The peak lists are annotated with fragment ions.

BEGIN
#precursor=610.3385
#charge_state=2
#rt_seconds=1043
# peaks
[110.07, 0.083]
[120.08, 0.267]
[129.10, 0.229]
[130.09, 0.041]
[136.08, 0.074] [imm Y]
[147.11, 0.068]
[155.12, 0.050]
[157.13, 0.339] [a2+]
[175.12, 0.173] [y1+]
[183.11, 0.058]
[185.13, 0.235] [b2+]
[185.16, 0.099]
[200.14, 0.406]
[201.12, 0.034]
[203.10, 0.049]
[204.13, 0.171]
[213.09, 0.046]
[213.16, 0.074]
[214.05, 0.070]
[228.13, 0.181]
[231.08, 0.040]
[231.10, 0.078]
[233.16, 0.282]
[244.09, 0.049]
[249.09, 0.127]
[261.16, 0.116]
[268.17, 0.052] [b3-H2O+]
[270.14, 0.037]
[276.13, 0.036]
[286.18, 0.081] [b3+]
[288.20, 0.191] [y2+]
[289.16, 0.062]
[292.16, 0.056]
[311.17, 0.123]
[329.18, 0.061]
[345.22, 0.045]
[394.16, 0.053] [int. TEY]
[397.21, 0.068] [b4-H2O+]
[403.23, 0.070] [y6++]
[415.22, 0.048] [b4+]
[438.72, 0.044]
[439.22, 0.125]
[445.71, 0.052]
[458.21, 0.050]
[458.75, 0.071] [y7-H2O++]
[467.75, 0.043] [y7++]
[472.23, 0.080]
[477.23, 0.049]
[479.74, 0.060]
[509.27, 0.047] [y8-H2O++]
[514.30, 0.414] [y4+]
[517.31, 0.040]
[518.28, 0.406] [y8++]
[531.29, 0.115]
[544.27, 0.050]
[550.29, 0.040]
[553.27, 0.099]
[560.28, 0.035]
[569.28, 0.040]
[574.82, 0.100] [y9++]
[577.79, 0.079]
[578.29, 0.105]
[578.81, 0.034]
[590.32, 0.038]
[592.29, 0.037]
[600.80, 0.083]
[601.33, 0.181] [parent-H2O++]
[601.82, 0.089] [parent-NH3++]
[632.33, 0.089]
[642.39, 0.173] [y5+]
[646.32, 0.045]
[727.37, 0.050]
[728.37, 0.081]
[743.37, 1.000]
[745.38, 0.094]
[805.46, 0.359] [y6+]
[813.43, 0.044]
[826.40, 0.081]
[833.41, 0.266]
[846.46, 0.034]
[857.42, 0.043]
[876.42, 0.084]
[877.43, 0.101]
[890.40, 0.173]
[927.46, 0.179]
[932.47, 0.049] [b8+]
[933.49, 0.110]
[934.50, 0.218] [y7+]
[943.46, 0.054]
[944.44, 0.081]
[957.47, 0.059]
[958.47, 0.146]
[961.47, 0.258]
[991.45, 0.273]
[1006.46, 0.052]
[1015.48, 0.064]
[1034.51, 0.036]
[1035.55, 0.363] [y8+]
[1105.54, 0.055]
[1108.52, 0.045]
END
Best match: ALTEYKPELR
Probability: 99%
PTMs: none | Elemental formula: C55H90N14O17 | Matched intensity: 33% | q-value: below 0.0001 | Precursor neutral mass: 1218.662 Da | Order not shown by the fragments: P7-E8
Probable second peptide in the scan: NLTM[Oxidation]PDLENR [z=2] - b2+ 228.13, y2+ 289.16, b3+ 329.18, y4+ 531.29, y5+ 646.32, y6+ 743.37, y7+ 890.40, y8+ 991.45

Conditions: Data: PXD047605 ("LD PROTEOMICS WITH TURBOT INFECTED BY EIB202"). Source species: Scophthalmus maximus. Conditions of this sample: material: liver lipid droplets; time: 48 hours post-injection; treatment: PBS injection (control). Cleavage enzyme: trypsin. Spectra from Q Exactive HF, fragmentation method HCD.